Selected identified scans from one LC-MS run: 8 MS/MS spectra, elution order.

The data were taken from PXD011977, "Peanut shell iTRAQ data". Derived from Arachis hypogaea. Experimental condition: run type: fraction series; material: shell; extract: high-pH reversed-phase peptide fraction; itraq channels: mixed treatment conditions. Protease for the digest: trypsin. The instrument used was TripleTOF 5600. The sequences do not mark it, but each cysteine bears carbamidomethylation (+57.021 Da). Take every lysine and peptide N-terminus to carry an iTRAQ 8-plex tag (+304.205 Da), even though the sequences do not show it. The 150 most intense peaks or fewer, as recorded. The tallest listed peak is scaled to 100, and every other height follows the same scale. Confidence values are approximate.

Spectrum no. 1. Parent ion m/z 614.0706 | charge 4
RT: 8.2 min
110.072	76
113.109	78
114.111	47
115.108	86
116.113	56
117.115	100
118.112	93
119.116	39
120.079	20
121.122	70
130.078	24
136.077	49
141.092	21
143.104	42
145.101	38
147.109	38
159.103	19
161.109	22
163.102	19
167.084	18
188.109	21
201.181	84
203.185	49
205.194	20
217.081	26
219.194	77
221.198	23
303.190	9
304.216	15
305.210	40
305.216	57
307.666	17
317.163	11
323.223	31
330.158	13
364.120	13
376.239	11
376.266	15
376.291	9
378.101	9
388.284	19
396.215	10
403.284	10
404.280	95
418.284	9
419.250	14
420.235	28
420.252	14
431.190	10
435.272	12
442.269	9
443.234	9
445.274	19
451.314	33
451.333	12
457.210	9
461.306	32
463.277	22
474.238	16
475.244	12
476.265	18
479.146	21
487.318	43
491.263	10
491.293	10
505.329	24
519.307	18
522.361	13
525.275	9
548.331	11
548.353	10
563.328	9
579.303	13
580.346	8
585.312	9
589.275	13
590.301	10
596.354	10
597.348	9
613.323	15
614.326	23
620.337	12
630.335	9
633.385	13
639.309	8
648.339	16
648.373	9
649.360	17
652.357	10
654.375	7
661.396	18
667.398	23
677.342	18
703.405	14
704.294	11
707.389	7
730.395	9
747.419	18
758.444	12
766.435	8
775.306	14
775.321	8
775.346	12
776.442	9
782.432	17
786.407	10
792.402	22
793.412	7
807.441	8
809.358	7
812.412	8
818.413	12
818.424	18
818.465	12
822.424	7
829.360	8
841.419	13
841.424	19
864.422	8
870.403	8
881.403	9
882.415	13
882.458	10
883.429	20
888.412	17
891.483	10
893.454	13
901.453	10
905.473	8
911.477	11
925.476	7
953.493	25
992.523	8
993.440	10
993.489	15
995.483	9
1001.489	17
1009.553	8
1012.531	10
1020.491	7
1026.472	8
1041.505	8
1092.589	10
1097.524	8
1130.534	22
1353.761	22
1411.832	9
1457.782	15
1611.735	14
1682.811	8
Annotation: y3 +KES 667.398 | y4 +D 782.432 | y5 +E 911.477 | y6 +D 1026.472 | y10 2+ 901.453 | b1 +V 404.280 | b2 +T 505.329 | b3 +M[+15.9949] 652.357 | b5 +DD 882.415 | b6 +I 995.483 | y2-H2O 217.081 | y5-H2O 893.454 | b2-H2O 487.318 | b5-CH4SO 818.424 | b5-H2O 864.422 | a1 376.291 | tag ion 305.210 | tag reporter 113.109 | tag reporter 114.111 | tag reporter 115.108 | tag reporter 116.113 | tag reporter 117.115 | tag reporter 118.112 | tag reporter 119.116 | tag reporter 121.122
Interpretation: VTM[+15.9949]DDIKDEDKES
Reliability: very likely
Theoretical neutral mass: 2452.2771 Da
Share of listed intensity explained: 31%
Bonds covered: 9 of 12
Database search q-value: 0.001

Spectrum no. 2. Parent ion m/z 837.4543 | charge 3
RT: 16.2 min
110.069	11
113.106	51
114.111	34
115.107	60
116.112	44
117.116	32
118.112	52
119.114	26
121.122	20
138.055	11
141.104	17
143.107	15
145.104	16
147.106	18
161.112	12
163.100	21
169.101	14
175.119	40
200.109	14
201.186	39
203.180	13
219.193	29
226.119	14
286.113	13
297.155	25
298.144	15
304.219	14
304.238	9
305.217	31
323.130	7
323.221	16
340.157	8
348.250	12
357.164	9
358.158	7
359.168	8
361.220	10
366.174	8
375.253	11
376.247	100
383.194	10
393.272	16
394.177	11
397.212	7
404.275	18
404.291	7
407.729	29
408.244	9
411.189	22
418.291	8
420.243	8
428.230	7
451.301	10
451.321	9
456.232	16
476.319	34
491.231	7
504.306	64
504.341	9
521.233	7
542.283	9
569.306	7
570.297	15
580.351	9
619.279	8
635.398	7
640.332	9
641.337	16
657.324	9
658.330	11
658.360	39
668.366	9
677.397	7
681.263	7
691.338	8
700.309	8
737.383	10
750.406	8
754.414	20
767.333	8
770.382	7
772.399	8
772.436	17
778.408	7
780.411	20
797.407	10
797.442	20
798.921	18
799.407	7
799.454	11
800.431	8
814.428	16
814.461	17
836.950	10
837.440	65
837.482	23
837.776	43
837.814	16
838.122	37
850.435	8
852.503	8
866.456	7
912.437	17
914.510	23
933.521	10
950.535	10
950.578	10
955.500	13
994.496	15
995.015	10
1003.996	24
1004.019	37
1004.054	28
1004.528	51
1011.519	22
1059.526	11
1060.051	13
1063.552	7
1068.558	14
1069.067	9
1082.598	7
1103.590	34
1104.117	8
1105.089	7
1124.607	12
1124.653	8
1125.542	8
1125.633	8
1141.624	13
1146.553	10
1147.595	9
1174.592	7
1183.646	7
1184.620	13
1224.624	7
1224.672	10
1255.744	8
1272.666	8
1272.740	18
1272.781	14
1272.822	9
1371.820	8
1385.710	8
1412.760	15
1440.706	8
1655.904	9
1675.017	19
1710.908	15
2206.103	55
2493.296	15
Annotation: y1 +R 175.119 | y3 +VS 361.220 | y6 +PAE 658.360 | y7 +R 814.461 | y7 2+ 407.729 | y10 +LVD 1141.624 | y14 2+ 750.406 | y15 2+ +P 798.921 | y16 +N 1710.908 | y18 2+ +AQ 955.500 | y19 2+ +P 1004.019 | b1 +A 376.247 | b2 +Q 504.306 | b6 914.510 | b8 +PA 1082.598 | y6-H2O 640.332 | y6-NH3 641.337 | y7-NH3 797.442 | y8-NH3 912.437 | y8-H2O 2+ 456.232 | y9-NH3 1011.519 | y10-NH3 1124.607 | y19-H2O 2+ 995.015 | y20-NH3 2+ 1059.526 | a1 348.250 | a2 476.319 | internal-PAG 226.119 | internal-QPA 297.155 | tag reporter 113.106 | tag reporter 114.111 | tag reporter 115.107 | tag reporter 116.112 | tag reporter 117.116 | tag reporter 118.112 | tag reporter 119.114 | tag reporter 121.122 | y19 2+ iso1 1004.528
Interpretation: AQPAQNPAGMVLVDRPAEVSR
Reliability: near certain
Theoretical neutral mass: 2509.3378 Da
Share of listed intensity explained: 40%
Bonds covered: 12 of 20
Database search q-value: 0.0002

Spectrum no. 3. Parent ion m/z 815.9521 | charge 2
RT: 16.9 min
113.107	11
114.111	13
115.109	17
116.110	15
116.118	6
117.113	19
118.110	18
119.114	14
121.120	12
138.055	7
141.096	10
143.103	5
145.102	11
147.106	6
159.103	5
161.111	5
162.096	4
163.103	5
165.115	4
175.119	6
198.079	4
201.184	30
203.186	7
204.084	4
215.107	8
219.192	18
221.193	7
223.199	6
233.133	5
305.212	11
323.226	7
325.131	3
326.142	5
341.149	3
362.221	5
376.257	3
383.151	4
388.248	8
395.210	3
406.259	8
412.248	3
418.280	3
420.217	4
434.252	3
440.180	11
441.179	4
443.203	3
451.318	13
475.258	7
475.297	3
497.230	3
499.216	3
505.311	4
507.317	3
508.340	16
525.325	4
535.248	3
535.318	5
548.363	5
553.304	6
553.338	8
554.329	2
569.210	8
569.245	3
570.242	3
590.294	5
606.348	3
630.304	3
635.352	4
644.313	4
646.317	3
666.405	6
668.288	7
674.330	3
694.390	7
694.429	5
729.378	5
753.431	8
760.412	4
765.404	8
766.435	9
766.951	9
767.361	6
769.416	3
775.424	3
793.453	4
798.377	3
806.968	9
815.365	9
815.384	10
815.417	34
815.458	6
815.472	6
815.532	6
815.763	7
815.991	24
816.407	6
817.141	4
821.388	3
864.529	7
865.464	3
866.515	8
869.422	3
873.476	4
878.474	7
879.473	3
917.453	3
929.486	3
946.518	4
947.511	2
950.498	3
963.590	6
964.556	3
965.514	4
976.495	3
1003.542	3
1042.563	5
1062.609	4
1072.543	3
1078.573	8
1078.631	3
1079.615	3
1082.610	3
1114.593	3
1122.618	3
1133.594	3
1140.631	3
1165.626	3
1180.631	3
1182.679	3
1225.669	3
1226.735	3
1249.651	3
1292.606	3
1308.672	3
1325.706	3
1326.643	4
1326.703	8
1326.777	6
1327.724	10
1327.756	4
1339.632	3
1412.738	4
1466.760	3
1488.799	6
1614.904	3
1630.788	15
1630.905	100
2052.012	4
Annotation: y1 +K 451.318 | y2 +G 508.340 | y4 +GT 666.405 | y5 +S 753.431 | y6 +L 866.515 | y9 +FPD 1225.669 | b1 +T 406.259 | b2 +F 553.338 | b4 +PD 765.404 | b5 +L 878.474 | b6 +S 965.514 | b9 +GTG 1180.631 | b2-H2O 535.318 | a2 525.325 | parent-H2O 2+ 806.968 | tag ion 305.212 | tag reporter 113.107 | tag reporter 114.111 | tag reporter 115.109 | tag reporter 116.110 | tag reporter 116.118 | tag reporter 117.113 | tag reporter 118.110 | tag reporter 119.114 | tag reporter 121.120 | b5 iso1 879.473
Interpretation: TFPDLSGTGK
Reliability: very likely
Theoretical neutral mass: 1629.9187 Da
Share of listed intensity explained: 25%
Bonds covered: 7 of 9
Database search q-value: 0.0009

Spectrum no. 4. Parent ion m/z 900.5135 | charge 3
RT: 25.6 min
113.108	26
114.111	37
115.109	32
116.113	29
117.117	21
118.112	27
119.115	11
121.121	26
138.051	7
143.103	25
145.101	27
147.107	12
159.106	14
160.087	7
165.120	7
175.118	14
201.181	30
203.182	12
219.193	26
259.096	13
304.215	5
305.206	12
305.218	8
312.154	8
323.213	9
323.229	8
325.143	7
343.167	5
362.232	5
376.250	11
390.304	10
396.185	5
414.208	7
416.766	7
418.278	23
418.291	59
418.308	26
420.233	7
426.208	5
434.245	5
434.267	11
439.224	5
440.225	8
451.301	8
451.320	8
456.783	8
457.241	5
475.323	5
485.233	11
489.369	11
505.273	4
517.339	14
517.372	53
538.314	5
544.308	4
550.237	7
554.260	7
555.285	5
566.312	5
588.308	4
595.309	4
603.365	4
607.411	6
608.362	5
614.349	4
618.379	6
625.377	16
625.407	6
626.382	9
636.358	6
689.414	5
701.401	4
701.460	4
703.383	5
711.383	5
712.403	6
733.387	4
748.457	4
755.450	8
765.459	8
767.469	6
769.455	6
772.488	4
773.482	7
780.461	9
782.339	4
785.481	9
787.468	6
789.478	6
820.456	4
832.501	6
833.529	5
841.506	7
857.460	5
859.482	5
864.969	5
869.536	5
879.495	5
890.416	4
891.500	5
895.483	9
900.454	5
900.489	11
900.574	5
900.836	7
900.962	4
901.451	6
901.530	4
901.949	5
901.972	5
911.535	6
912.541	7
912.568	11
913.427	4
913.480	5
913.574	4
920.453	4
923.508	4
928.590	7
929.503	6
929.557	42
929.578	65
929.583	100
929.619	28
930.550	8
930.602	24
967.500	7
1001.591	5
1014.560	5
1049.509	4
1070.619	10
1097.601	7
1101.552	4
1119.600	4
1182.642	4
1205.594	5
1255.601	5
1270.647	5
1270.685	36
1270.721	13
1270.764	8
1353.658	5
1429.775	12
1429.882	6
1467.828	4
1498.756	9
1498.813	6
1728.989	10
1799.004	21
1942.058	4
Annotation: y1 +R 175.118 | y2 +K 607.411 | y2 2+ 304.215 | y4 2+ +PQ 416.766 | y5 +P 929.583 | y8 +PED 1270.721 | y10 +LD 1498.813 | y15 1942.058 | b1 +L 418.291 | b2 +V 517.372 | b4 +PS 701.460 | b8 1001.591 | y5-NH3 912.568 | y5-NH3 2+ 456.783 | b6-H2O 841.506 | b7-H2O 912.541 | b9-H2O 1070.619 | a1 390.304 | a2 489.369 | internal-PSGTAA 485.233 | tag reporter 113.108 | tag reporter 114.111 | tag reporter 115.109 | tag reporter 116.113 | tag reporter 117.117 | tag reporter 118.112 | tag reporter 119.115 | tag reporter 121.121 | y5-NH3 iso1 913.574
Interpretation: LVPSGTAASLLDPEDPPQKR
Reliability: very likely
Theoretical neutral mass: 2698.5115 Da
Share of listed intensity explained: 34%
Bonds covered: 11 of 19
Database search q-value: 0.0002

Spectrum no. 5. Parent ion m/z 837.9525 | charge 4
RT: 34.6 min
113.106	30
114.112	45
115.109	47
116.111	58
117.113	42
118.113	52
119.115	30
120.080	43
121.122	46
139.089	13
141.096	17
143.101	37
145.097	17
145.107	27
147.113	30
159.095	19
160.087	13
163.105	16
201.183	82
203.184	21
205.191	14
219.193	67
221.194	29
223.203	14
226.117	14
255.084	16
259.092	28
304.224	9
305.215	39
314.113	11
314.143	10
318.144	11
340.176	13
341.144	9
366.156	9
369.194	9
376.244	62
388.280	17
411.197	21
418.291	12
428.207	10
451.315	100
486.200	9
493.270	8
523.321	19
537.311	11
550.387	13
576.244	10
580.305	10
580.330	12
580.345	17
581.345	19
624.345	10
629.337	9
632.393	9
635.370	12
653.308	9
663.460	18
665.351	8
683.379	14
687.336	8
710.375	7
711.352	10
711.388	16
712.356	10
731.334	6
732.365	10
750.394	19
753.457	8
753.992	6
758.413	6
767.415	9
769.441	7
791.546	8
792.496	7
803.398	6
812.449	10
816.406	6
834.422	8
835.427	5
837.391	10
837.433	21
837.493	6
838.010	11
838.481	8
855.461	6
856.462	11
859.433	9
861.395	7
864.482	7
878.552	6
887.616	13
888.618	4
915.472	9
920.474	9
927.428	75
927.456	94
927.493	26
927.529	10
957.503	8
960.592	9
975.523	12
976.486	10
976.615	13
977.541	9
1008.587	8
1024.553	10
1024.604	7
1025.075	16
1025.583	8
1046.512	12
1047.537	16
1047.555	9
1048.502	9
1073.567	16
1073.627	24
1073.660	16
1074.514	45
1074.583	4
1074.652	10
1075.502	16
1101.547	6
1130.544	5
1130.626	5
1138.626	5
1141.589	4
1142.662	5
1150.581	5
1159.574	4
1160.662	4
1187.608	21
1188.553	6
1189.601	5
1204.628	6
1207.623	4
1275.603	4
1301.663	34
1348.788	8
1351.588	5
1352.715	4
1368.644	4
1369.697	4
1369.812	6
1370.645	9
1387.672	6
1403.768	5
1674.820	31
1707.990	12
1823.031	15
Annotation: y1 +K 451.315 | y2 +V 550.387 | y3 +L 663.460 | y6 +PSE 976.615 | y7 +P 1073.660 | y10 +SDK 1707.990 | y11 +D 1823.031 | y13 3+ +PQ 683.379 | b1 +A 376.244 | b2 +F 523.321 | b3 +G 580.345 | b4 +M 711.388 | b6 +TD 927.456 | b7 +F 1074.514 | b8 +I 1187.608 | b9 +N 1301.663 | internal-PQD 341.144 | internal-SDK 635.370 | internal-DSDK 750.394 | tag ion 305.215 | tag reporter 113.106 | tag reporter 114.112 | tag reporter 115.109 | tag reporter 116.111 | tag reporter 117.113 | tag reporter 118.113 | tag reporter 119.115 | tag reporter 121.122
Interpretation: AFGMTDFINPQDSDKPPSELVK
Reliability: near certain
Theoretical neutral mass: 3347.7840 Da
Share of listed intensity explained: 38%
Bonds covered: 15 of 21
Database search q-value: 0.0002

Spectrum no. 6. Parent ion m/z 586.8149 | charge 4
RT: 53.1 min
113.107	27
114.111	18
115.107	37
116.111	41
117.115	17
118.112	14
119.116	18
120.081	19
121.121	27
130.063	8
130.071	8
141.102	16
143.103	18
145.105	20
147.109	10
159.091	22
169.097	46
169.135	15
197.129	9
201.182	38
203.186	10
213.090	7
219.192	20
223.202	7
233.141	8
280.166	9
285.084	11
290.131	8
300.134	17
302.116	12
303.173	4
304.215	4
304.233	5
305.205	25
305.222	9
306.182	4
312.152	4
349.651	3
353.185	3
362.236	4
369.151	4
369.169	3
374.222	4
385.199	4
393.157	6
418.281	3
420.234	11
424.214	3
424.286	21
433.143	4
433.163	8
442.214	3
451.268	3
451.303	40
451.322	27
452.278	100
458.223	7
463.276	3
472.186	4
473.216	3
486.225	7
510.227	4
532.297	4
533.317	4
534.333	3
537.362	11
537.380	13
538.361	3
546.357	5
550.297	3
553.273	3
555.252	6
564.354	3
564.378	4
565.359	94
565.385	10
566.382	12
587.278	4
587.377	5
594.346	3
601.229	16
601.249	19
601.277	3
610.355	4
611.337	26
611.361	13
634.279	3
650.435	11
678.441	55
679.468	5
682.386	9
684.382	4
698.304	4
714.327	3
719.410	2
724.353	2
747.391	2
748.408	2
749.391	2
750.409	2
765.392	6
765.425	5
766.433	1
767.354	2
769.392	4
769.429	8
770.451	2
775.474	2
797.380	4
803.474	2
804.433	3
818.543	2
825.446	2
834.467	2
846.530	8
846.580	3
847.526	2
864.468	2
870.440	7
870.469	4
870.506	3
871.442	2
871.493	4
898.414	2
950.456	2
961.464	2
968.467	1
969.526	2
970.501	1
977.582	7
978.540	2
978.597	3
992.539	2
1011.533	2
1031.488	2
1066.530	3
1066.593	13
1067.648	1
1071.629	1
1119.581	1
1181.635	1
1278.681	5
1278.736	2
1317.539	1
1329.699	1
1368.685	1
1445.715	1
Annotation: y1 +K 451.322 | y2 +C 611.337 | y2 2+ 306.182 | y3 +A 682.386 | y4 +S 769.429 | y5 +T 870.469 | y6 +V 969.526 | y7 +P 1066.593 | y8 +D 1181.635 | b1 +F 452.278 | b2 +L 565.359 | b3 +L 678.441 | b5 +PA 846.530 | b6 +M 977.582 | b8 +WD 1278.681 | a1 424.286 | a2 537.362 | a5 818.543 | internal-PAMWD 601.249 | imm W 159.091 | tag reporter 113.107 | tag reporter 114.111 | tag reporter 115.107 | tag reporter 116.111 | tag reporter 117.115 | tag reporter 118.112 | tag reporter 119.116 | tag reporter 121.121 | a2 iso1 538.361
Interpretation: FLLPAMWDPVTSACK
Reliability: near certain
Theoretical neutral mass: 2343.2581 Da
Share of listed intensity explained: 46%
Bonds covered: 13 of 14
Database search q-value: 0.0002

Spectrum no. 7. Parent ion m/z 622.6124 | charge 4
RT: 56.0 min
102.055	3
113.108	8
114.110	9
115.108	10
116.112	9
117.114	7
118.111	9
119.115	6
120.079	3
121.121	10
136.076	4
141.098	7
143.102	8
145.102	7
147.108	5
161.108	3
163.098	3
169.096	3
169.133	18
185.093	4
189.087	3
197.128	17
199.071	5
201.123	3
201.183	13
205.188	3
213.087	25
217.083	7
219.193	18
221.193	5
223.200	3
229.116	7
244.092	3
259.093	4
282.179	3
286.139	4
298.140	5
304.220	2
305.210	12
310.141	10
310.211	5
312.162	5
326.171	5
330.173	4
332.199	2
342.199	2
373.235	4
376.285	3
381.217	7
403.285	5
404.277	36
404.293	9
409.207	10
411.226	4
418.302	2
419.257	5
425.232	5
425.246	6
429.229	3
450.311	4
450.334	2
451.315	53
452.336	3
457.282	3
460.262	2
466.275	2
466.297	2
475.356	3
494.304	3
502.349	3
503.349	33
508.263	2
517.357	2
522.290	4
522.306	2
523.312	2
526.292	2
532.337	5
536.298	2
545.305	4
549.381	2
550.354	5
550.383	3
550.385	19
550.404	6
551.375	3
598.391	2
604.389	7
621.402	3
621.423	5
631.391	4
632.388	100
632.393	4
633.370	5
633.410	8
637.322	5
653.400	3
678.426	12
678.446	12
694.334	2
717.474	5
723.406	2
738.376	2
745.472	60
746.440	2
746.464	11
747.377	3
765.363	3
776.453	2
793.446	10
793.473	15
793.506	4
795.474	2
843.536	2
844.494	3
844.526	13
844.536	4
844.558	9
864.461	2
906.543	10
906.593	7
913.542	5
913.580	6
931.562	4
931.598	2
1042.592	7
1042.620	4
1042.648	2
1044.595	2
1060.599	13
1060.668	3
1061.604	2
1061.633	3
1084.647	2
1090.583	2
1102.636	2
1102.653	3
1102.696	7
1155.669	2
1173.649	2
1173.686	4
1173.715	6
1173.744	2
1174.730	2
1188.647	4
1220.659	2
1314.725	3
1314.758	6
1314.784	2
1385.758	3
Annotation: y1 +K 451.315 | y2 +V 550.385 | y4 +GA 678.446 | y5 +D 793.473 | y6 +L 906.543 | y8 +PV 1102.696 | y10 +PD 1314.758 | y17 2+ 1042.592 | b1 +V 404.277 | b2 +V 503.349 | b3 +E 632.393 | b4 +I 745.472 | b5 +V 844.536 | b6 +S 931.562 | b7 +E 1060.599 | b8 +L 1173.715 | b10 +PD 1385.758 | y5-NH3 776.453 | y7-H2O 2+ 494.304 | y8-H2O 1084.647 | b6-H2O 913.580 | b7-H2O 1042.620 | b8-H2O 1155.669 | a1 376.285 | a2 475.356 | a3 604.389 | a4 717.474 | internal-DGA 244.092 | internal-LDG 286.139 | internal-PDP 310.141 | internal-PVL 310.211 | internal-LPD 326.171 | internal-VEI 342.199 | internal-PDPV 409.207 | internal-PDPVL 522.290 | imm E 102.055 | tag ion 305.210 | tag reporter 113.108 | tag reporter 114.110 | tag reporter 115.108 | tag reporter 116.112 | tag reporter 117.114 | tag reporter 118.111 | tag reporter 119.115 | tag reporter 121.121 | b7 iso1 1061.604
Interpretation: VVEIVSELPDPVLDGAVK
Reliability: near certain
Theoretical neutral mass: 2486.4457 Da
Share of listed intensity explained: 44%
Bonds covered: 14 of 17
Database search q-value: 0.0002

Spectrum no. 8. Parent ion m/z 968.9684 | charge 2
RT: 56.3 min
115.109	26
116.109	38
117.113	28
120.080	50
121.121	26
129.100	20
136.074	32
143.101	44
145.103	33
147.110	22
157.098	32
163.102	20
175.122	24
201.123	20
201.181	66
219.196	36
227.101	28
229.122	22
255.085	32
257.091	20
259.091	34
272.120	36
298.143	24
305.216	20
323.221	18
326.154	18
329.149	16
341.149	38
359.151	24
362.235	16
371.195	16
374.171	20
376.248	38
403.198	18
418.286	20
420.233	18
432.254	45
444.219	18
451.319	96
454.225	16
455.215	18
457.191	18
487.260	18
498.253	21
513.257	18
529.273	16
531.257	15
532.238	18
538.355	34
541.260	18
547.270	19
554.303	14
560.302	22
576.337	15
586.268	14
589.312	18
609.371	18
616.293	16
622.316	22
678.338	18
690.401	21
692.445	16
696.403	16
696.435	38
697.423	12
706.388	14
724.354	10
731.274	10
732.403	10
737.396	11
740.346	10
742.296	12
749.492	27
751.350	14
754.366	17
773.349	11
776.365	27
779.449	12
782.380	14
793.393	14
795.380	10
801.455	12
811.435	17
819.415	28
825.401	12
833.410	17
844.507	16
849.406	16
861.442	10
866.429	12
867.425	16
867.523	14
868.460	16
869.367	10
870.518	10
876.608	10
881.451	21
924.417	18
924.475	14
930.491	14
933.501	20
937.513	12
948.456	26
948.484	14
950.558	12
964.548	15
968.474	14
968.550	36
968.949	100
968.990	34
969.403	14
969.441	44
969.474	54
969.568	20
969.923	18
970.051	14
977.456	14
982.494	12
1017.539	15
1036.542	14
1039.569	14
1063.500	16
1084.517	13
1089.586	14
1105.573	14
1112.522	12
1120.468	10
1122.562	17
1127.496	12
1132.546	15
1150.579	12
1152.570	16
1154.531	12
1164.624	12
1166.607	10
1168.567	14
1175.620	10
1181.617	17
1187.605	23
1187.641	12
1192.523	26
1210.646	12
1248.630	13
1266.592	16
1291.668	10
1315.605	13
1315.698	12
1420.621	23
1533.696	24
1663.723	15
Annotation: y1 +R 175.122 | y4 +AVS 432.254 | y7 +FMD 825.401 | y8 +V 924.475 | y11 +EFD 1315.605 | b1 +A 376.248 | b3 +MD 622.316 | b4 +E 751.350 | b7 +FDV 1112.522 | y5-H2O 529.273 | y8-NH3 2+ 454.225 | y10-H2O 1168.567 | parent 2+ 968.949 | tag reporter 115.109 | tag reporter 116.109 | tag reporter 117.113 | tag reporter 121.121
Interpretation: AMDEFDVFMDAVSR
Reliability: very likely
Theoretical neutral mass: 1935.9013 Da
Share of listed intensity explained: 15%
Bonds covered: 7 of 13
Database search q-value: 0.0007